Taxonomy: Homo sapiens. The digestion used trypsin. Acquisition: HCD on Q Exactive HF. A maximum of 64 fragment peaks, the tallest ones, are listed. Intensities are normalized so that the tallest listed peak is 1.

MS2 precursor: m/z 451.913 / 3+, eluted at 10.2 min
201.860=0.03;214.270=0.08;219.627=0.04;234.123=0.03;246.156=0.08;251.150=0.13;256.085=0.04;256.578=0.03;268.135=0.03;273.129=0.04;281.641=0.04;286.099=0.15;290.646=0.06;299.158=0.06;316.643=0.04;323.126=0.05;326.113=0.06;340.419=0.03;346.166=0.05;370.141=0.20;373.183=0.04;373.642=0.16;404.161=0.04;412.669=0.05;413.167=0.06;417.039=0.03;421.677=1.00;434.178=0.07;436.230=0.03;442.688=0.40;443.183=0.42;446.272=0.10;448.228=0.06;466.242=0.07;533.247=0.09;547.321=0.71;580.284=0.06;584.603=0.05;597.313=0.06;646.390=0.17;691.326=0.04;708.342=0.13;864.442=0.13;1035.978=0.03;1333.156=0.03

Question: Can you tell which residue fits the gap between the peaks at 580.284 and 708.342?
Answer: With a residue mass of 128.059, glutamine (Q) matches the gap of 128.058.

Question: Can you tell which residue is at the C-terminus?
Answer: That is arginine (R).

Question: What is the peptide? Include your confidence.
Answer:
#1 IHGGTNQVTK[Lactyl]AR	90%

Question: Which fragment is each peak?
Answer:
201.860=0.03 unassigned;214.270=0.08 unassigned;219.627=0.04 unassigned;234.123=0.03 unassigned;246.156=0.08 y2;251.150=0.13 b2;256.085=0.04 unassigned;256.578=0.03 unassigned;268.135=0.03 unassigned;273.129=0.04 unassigned;281.641=0.04 b6-H2O^2;286.099=0.15 unassigned;290.646=0.06 b6^2;299.158=0.06 unassigned;316.643=0.04 unassigned;323.126=0.05 unassigned;326.113=0.06 unassigned;340.419=0.03 unassigned;346.166=0.05 unassigned;370.141=0.20 unassigned;373.183=0.04 unassigned;373.642=0.16 unassigned;404.161=0.04 unassigned;412.669=0.05 unassigned;413.167=0.06 unassigned;417.039=0.03 unassigned;421.677=1.00 unassigned;434.178=0.07 unassigned;436.230=0.03 unassigned;442.688=0.40 unassigned;443.183=0.42 unassigned;446.272=0.10 y3;448.228=0.06 b5-H2O;466.242=0.07 b5;533.247=0.09 unassigned;547.321=0.71 y4;580.284=0.06 b6;584.603=0.05 unassigned;597.313=0.06 unassigned;646.390=0.17 y5;691.326=0.04 unassigned;708.342=0.13 b7;864.442=0.13 unassigned;1035.978=0.03 unassigned;1333.156=0.03 unassigned

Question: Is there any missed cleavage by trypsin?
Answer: Missed sites: 0.

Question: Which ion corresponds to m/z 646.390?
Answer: m/z 646.390, ion y5, the last 5 residues (VTKAR), charge 1+.